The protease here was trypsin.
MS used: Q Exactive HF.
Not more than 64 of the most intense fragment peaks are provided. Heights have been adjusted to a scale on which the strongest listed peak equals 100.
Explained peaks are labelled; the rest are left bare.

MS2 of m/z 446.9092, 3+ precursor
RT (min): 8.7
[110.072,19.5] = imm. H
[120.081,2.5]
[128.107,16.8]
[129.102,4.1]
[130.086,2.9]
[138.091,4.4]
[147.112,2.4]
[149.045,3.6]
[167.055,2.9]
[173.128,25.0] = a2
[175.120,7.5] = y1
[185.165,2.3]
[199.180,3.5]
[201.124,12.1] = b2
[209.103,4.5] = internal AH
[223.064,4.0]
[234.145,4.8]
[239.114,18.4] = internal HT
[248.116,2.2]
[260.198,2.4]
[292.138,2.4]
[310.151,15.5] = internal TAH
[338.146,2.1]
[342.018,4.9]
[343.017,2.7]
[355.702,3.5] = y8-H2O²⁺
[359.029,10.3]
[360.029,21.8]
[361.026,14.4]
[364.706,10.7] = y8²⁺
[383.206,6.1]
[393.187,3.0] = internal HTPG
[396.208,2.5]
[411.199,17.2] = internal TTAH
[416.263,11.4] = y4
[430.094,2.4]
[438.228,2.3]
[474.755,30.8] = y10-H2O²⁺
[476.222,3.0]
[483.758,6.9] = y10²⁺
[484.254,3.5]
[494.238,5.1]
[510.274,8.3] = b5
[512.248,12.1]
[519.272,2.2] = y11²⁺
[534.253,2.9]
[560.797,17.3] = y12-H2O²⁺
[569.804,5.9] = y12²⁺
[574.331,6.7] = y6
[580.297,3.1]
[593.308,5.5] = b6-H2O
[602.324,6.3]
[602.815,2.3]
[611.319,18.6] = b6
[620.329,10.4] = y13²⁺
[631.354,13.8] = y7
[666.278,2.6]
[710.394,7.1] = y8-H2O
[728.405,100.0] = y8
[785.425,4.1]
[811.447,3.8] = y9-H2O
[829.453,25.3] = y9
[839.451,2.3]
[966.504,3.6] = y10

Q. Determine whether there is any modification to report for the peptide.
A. No, none to report.

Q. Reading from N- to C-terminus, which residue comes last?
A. R, that is, arginine.

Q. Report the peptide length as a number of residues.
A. It has 14 residues.

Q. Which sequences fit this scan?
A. VTTAHTPGGTGALR
Probability correct: 99%

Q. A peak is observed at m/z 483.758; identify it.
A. The ion observed at m/z 483.758 is y10²⁺. It represents the last 10 residues (HTPGGTGALR), charge 2+.